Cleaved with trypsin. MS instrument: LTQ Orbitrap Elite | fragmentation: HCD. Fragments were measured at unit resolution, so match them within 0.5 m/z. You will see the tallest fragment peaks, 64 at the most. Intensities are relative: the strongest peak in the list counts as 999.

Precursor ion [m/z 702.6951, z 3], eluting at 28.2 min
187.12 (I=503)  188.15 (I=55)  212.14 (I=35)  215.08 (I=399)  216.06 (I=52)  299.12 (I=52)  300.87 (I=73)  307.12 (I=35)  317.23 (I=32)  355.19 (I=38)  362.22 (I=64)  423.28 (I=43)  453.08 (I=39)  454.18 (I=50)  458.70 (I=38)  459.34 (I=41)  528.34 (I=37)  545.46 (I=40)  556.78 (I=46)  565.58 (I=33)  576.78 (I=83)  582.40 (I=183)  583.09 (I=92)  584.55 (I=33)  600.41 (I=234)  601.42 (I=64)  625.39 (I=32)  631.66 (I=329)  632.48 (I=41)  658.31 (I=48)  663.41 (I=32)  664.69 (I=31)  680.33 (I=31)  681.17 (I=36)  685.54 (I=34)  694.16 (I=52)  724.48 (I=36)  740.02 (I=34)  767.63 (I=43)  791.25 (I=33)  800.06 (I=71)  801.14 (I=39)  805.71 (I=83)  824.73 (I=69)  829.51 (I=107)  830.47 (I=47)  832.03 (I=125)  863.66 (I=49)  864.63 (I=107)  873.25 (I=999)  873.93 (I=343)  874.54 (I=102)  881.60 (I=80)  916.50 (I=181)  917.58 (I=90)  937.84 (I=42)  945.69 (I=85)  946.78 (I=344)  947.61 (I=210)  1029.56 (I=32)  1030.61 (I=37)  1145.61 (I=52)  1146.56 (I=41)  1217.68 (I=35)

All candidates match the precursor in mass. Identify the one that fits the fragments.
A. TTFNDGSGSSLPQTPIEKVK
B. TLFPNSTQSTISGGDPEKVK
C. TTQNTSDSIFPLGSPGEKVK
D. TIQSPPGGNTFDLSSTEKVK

B, that is, TLFPNSTQSTISGGDPEKVK.

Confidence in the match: 99%
Ion assignments: 187.12 is a2 | 215.08 is b2 | 362.22 is b3 | 459.34 is b4 | 582.40 is y5-H2O or y17+++ | 600.41 is y5 | 601.42 is y5 iso1 | 631.66 is y18+++ | 767.63 is y15++ | 829.51 is y8 | 830.47 is y8 iso1 | 873.25 is y17++ | 916.50 is y9 | 917.58 is y9 iso1 | 946.78 is y18++ | 1029.56 is y10 | 1217.68 is y12